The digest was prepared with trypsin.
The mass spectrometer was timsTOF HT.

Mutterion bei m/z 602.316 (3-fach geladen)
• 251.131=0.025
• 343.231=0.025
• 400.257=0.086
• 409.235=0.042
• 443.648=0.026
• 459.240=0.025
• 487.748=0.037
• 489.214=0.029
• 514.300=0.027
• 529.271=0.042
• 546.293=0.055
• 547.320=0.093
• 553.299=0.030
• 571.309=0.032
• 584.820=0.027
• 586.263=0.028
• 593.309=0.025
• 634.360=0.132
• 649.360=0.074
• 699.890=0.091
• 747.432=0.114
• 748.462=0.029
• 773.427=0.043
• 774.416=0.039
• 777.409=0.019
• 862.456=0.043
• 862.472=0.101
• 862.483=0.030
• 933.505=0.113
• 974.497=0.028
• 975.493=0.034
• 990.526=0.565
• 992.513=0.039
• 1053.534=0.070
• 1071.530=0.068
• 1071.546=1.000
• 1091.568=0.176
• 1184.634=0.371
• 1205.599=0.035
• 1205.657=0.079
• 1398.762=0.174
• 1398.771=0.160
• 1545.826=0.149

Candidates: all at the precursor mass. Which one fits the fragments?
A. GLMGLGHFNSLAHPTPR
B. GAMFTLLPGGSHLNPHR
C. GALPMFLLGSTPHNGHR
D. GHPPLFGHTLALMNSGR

Choose B, GAMFTLLPGGSHLNPHR. Series b and y, matched ions: 2 for A, 11 for B, 0 for C and 0 for D.

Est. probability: 0.99
Peak labels:
y3	409.235
y8++	459.240
y9++	487.748
y12++	649.360
y13++	699.890
y6	773.427
y9	974.497
y9 iso1	975.493
y10-H2O	1053.534
y10	1071.546
y11	1184.634
y13	1398.762
y14	1545.826
Probable co-eluting peptide: LTGADLSFGPVK (2+), giving y4 400.257, b6 571.309, y6 634.360, y8 862.472, y9 933.505, y10 990.526, y11 1091.568